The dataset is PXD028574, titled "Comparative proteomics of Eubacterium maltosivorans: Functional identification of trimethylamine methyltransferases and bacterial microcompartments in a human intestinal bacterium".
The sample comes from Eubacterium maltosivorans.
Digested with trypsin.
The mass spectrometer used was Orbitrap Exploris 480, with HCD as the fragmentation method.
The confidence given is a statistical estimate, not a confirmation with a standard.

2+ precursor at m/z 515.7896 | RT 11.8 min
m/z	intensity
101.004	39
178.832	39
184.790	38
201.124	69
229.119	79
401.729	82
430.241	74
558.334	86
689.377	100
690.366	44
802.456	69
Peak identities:
430.241 → y4
558.334 → y5
689.377 → y6
802.456 → y7
401.729 → y7++
229.119 → b2
201.124 → a2
ID: DIIMKAPSR
Chance of being right: 99%
Runners-up: nothing close
Modified residues: none | Formula: C44H79N13O13S | Monoisotopic mass: 1029.5641 Da | Precursor error: +0.5 ppm | Share of listed intensity explained: 78% | Backbone bonds with an ion: 4 of 8 | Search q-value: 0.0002 | Order not fixed by the main ion series: D1-I2, A6-R9